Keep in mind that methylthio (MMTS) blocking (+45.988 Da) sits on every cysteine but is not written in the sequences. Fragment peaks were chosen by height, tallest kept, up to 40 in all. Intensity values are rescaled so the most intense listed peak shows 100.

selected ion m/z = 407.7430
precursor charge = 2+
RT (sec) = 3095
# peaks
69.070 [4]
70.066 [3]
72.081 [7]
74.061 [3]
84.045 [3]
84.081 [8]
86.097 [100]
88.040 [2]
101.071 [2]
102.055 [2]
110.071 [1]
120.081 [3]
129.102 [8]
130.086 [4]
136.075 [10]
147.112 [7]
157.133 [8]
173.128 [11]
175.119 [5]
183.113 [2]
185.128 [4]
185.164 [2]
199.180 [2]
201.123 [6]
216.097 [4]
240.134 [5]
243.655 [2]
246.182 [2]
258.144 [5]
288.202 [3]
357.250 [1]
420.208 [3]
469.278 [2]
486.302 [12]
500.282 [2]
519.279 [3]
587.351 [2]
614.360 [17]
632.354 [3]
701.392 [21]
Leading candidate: ISGAPTLR [99%]
Modified residues: none | Calculated monoisotopic mass: 813.4709 Da | Mass error: +0.7 ppm | Matched intensity: 68% | Bonds covered: 6 of 7 | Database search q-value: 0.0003 | Order taken from the database: P5-T6
Identified fragments: 70.066 -> immonium P, 74.061 -> immonium T, 86.097 -> immonium L/I, 173.128 -> a2, 175.119 -> y1, 183.113 -> b2-H2O, 201.123 -> b2, 216.097 -> int SGA, 240.134 -> b3-H2O, 243.655 -> y4²⁺, 258.144 -> b3, 288.202 -> y2, 469.278 -> y4-NH3, 486.302 -> y4, 614.360 -> y6, 701.392 -> y7

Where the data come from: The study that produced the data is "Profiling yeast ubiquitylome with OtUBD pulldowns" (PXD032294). Organism(s): Saccharomyces cerevisiae. Conditions of this sample: material: whole cell lysate, affinity pulldown eluate; medium: YPD; time: mid-exponential phase. The digest was prepared with trypsin. Acquisition instrument: Q Exactive.